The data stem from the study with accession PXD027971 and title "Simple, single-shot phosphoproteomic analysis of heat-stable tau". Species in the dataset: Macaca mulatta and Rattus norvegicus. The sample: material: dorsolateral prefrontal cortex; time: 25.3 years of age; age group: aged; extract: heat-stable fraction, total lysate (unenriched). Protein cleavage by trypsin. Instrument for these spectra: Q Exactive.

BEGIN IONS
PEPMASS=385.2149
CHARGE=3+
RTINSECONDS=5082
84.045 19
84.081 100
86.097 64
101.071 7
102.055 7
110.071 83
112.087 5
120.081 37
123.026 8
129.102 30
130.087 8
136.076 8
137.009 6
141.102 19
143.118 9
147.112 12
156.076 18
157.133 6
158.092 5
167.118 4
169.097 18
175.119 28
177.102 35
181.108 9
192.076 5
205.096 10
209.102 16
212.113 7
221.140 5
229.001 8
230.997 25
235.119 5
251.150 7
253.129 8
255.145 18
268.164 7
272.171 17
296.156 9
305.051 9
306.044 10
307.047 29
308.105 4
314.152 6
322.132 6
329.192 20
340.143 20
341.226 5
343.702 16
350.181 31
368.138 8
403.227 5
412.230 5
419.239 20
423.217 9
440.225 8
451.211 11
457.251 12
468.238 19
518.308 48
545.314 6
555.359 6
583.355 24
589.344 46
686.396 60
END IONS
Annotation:
y1: 175.119
y2: 272.171
y3: 419.239
y4: 518.308
y5: 589.344
y6: 686.396
y6^2+: 343.702
y7^2+: 412.230
b4: 468.238
y1-NH3: 158.092
y2-NH3: 255.145
b3-NH3: 314.152
b4-NH3: 451.211
internal PAV: 268.164
internal MAH: 340.143
imm(K-NH3): 84.081
imm(H): 110.071
imm(R-NH3): 112.087
imm(F): 120.081
Sequence: KMAHPAVFPR
Assignment confidence: confident, 99%
Modifications: none
Elemental formula: C53H84N16O11S
Matched intensity: 49%
Cleavages seen: 7 of 9
Observed mass: 1152.623 Da
Stretches of unproven order: K1-A3
Likely co-fragmented peptide: AIRLELQGPR (3+, m/z 384.90): y3 329.192, b3 341.226, y4 457.251, b5 583.355